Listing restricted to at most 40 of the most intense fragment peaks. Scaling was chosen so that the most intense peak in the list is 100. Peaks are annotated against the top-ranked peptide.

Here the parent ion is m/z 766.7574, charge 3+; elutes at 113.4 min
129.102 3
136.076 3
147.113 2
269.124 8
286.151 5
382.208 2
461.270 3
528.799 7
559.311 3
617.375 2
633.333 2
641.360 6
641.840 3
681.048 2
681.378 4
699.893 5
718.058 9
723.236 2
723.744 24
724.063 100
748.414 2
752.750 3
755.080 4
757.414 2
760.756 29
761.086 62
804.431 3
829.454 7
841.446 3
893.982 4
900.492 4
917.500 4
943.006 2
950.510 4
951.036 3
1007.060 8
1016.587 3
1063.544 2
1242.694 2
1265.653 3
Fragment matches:
- y1, 147.113
- y5, 461.270
- y6, 617.375
- y9, 900.492
- y10²⁺, 528.799
- y12²⁺, 641.840
- y15²⁺, 829.454
- y16²⁺, 893.982
- y17²⁺, 950.510
- y18²⁺, 1007.060
- y19³⁺, 723.744
- b2, 286.151
- b5, 641.360
- b6, 804.431
- b7, 917.500
- b8, 1016.587
- b10, 1242.694
- b11²⁺, 699.893
- b14²⁺, 841.446
- y1-H2O, 129.102
- y12-NH3, 1265.653
- y12-NH3²⁺, 633.333
- b2-NH3, 269.124
- b3-NH3, 382.208
- parent-H2O³⁺, 760.756
- parent-NH3³⁺, 761.086
- Imm-Y, 136.076
Match: ERIIEYLVPERGPERGLGSK (confident, 99%)
PTMs: none
Chemical formula: C101H168N30O31
Theoretical neutral mass: 2297.2492 Da
Error: +0.5 ppm
Explained intensity: 60%
Protein's organism: Homo sapiens
Precursor neutral mass: 2297.250 Da
Order not fixed by the main ion series: P9-E10, G12-E14, G16-S19

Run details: Species of origin: Homo sapiens. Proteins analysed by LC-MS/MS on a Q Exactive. Experimental condition: method: Q Exactive, LC-MS/MS. Proteins were proteolysed with trypsin. Acquired with HCD fragmentation.